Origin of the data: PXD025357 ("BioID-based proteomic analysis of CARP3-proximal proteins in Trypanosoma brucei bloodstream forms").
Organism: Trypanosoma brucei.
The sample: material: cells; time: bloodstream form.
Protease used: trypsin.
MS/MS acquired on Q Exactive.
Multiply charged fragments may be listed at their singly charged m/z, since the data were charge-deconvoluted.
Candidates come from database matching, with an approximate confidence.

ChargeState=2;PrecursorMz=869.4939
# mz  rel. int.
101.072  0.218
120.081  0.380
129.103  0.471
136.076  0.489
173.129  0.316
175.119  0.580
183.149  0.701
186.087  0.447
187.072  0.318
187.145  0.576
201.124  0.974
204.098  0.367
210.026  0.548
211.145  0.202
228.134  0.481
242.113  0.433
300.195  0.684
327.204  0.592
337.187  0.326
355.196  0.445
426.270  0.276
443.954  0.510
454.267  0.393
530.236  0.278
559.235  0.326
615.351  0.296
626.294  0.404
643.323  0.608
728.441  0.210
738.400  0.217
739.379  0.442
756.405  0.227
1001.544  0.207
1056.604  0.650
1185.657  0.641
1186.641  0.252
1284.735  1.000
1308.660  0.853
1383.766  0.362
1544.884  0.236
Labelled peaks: 175.119 = y1, 615.351 = y5, 728.441 = y6, 1056.604 = y9, 1185.657 = y10, 1284.735 = y11, 242.113 = b3, 355.196 = b4, 454.267 = b5, 337.187 = b4-H2O, 327.204 = a4, 426.270 = a5, 101.072 = imm Q
Proposed sequence: SGPIVVESQLLNVVQR, probability 99%
PTMs: none
Calculated mass: 1736.9785 Da
Precursor error: -3.0 ppm
Matched intensity: 34%
Cleavages seen: 8 of 15
Protein's organism: Trypanosoma brucei
Neutral mass: 1736.973 Da